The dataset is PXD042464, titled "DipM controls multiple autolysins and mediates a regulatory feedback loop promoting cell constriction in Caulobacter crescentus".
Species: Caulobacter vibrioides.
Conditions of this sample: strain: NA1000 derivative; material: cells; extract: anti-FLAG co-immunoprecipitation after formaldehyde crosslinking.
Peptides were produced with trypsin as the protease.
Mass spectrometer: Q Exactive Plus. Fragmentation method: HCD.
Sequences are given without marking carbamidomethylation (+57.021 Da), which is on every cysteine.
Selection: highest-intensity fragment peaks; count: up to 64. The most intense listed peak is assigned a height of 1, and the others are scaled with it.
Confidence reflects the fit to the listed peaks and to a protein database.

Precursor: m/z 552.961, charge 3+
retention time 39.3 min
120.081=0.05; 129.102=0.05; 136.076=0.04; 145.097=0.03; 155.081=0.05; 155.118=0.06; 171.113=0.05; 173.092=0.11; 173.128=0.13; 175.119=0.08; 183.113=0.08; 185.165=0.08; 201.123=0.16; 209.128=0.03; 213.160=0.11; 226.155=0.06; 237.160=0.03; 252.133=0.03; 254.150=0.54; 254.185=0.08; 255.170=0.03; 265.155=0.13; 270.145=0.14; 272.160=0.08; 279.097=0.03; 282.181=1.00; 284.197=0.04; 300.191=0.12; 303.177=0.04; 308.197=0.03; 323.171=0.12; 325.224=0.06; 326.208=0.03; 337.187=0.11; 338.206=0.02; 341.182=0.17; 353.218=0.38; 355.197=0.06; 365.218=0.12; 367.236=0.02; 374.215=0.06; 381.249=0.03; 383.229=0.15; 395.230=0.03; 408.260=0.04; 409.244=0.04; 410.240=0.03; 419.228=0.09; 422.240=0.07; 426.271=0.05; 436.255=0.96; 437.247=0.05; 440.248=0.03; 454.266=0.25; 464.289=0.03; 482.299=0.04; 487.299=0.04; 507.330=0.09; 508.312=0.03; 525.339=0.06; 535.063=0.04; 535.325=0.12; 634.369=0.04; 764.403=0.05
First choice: ARLNPPDMQFIGAAR (very likely)
PTMs: none
Elemental formula: C72H117N23O20S
Theoretical neutral mass: 1655.8566 Da
Explained intensity: 5%
Measured neutral mass: 1655.861 Da
Residues whose order the peaks leave open: A1-D7, M8-Q9, G12-A14
Peak labels: y1 +R at 175.119, y4 +GAA at 374.215, y5 +I at 487.299, y6 +F at 634.369, b7 at 764.403, imm F at 120.081